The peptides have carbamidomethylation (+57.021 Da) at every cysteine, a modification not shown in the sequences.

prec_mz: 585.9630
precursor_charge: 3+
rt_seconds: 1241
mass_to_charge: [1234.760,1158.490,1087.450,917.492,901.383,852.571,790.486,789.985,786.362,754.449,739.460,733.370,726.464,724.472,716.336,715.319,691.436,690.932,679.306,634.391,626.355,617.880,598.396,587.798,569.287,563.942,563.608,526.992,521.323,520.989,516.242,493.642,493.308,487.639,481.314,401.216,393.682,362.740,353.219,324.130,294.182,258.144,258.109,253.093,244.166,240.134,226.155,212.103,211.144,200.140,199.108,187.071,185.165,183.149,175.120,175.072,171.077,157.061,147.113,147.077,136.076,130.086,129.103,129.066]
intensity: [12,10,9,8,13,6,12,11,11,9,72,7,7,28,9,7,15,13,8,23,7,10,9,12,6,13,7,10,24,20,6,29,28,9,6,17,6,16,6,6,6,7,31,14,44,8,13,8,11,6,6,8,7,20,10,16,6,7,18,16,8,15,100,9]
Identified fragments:
129.103	y1-H2O
130.086	y1-NH3
147.113	y1
200.140	y2-H2O
211.144	b2-NH3
393.682	y7++
481.314	b5-H2O
598.396	b6
715.319	y6
726.464	b8
786.362	y7
901.383	y8
1087.450	y10
1158.490	y11
Interpretation: KVLTGVAGEDAECHAAK (prob. 90%)
PTMs: only the fixed ones
Elemental formula: C73H122N22O26S
Monoisotopic mass: 1754.8621 Da
Bond coverage: 7 of 16
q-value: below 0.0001
Neutral mass: 1754.867 Da
Residues whose order the peaks leave open: K1-V6, E12-A16

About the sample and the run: Species in the dataset: Homo sapiens and Mus musculus. Recorded for this sample: strain: hiPSC-derived induced neurons; material: induced neurons; time: 3 weeks; extract: postsynaptic density fraction. Digestion was done with trypsin. Fragmentation by HCD; spectra measured on Q Exactive.